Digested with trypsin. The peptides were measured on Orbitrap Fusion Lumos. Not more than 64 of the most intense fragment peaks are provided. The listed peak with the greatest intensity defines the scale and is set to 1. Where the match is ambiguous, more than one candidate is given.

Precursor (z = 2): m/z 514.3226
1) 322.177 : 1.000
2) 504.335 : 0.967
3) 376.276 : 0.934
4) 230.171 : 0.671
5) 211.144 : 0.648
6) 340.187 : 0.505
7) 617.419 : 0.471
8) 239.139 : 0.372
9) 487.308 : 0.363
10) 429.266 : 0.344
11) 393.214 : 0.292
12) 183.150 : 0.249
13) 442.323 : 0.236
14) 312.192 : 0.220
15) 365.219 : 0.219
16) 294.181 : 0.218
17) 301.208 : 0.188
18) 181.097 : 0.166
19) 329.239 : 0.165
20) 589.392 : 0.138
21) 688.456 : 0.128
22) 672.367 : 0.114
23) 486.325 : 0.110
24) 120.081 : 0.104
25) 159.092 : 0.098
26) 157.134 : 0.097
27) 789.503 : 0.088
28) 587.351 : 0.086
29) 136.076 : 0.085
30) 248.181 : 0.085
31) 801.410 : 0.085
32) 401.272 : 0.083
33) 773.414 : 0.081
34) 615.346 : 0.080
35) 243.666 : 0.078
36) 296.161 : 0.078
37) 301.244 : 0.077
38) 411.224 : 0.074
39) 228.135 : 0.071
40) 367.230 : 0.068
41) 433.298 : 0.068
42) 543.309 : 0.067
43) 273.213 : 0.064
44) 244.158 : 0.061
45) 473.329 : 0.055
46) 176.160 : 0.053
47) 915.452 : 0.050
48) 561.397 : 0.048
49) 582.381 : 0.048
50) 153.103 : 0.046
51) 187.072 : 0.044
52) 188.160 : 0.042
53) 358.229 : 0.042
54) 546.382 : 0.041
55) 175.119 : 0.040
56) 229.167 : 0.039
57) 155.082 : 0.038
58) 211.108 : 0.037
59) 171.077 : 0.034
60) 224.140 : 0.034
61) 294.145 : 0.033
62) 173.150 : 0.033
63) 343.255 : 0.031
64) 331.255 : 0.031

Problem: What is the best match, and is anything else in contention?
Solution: LEPAIQK(tmt)
Confidence in the match: 0.85

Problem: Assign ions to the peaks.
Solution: 322.177 -> b3-H2O+, 504.335 -> y2+, 376.276 -> y1+, 230.171 -> intact tag, 340.187 -> b3+, 617.419 -> y3+, 487.308 -> y2-NH3+, 393.214 -> b4-H2O+, 312.192 -> a3+, 688.456 -> y4+, 486.325 -> y2-H2O+, 411.224 -> b4+